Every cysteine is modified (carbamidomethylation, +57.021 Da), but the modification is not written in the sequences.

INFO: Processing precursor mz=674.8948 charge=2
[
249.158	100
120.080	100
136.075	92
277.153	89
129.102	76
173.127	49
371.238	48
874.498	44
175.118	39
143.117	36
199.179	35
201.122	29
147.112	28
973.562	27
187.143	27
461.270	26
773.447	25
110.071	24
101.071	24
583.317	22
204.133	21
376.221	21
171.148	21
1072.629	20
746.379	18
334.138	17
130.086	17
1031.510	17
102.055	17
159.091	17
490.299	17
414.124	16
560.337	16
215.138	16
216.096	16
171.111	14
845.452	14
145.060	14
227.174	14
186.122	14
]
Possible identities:
1. YIVVTGGVVSGLGK (prob. 99%)
Modified residues: none
Error: -0.9 ppm
Species: Phaeodactylum tricornutum
Annotation: y1-H2O+ = 129.102, y1-NH3+ = 130.086, immonium Y = 136.075, int(GL-CO) = 143.117, int(SG) = 145.060, y1+ = 147.112, int(GL) = 171.111, int(VT-CO) = 173.127, y2-H2O+ = 186.122, int(VT) = 201.122, y2+ = 204.133, int(TGG) = 216.096, a2+ = 249.158, b2+ = 277.153, b3+ = 376.221, y5+ = 461.270, y6+ = 560.337, y9+ = 773.447, y10+ = 874.498, y11+ = 973.562, y12+ = 1072.629

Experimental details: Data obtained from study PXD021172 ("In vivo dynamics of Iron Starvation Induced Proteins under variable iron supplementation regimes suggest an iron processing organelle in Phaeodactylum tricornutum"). Organism of origin: Phaeodactylum tricornutum. Recorded for this sample: material: cells. For digestion, trypsin was used. The measurements were made on Q Exactive Plus.